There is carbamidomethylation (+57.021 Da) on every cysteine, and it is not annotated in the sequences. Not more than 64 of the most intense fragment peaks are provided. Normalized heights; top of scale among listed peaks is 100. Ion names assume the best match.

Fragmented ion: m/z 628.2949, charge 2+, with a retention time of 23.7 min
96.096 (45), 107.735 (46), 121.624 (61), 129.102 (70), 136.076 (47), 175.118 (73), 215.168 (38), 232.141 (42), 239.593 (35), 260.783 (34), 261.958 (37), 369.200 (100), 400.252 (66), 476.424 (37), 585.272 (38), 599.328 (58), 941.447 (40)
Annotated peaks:
- y1+ +R, 175.118
- y2+ +G, 232.141
- y3+ +H, 369.200
- y5+ +TD, 585.272
- y8+ +DQL, 941.447
Likeliest peptide: QWDQLTDHGR (prob. 0.99)
Molecular formula: C53H78N18O18
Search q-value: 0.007
Species: Aspergillus brasiliensis
Residues whose order the peaks leave open: Q1-W2, D3-L5, T6-D7

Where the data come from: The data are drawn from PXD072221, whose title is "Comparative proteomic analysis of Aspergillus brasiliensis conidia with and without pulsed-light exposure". Organism: Aspergillus brasiliensis CBS 101740. Shotgun proteomics compared Aspergillus brasiliensis conidia exposed to a high-fluence pulsed-light treatment (xenon lamp) with untreated conidia, to assess molecular alterations such as oxidative damage. Four biological replicates per condition, label-free. The sample: strain: CBS 101740; material: conidia; treatment: pulsed light; dose: 1.24 J/cm2. Enzyme used for proteolysis: trypsin. Acquired on Q Exactive HF.